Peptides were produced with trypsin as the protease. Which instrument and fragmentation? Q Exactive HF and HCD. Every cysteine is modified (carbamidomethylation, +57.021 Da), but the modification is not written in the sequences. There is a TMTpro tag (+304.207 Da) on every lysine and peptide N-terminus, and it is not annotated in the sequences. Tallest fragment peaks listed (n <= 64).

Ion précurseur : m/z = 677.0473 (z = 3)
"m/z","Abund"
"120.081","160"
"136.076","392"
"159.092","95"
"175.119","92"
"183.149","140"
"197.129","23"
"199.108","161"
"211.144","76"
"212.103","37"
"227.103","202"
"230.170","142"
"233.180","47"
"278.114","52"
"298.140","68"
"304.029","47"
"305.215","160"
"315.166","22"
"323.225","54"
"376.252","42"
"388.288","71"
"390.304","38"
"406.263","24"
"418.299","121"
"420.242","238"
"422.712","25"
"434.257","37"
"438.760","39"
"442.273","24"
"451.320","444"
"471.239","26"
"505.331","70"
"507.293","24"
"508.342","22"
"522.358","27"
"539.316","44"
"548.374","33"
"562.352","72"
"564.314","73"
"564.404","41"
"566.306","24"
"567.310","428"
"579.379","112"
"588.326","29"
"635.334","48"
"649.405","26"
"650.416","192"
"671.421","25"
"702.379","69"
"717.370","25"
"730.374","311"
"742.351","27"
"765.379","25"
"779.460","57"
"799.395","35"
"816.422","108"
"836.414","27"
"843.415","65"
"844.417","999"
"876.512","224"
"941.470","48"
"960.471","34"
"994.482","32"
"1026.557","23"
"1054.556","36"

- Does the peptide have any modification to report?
  Nope.

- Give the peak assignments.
  120.081 is imm(F) | 136.076 is imm(Y) | 183.149 is internal PL-CO | 197.129 is internal VP | 199.108 is internal PE-CO | 211.144 is internal PL | 212.103 is internal NP | 227.103 is internal PE | 278.114 is internal YN | 298.140 is internal PEA | 305.215 is intact tag | 420.242 is b1 | 438.760 is y5++ | 451.320 is y1 | 539.316 is a2 | 562.352 is y2-NH3 | 567.310 is b2 | 579.379 is y2 | 650.416 is y3 | 702.379 is a3 | 730.374 is b3 | 779.460 is y4 | 816.422 is a4 | 844.417 is b4 | 876.512 is y5 | 941.470 is b5 | 1026.557 is a6 | 1054.556 is b6

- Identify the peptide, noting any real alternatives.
  DFYNPLVPEAQK (confident)

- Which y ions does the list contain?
  y1, y2, y3, y4 and y5.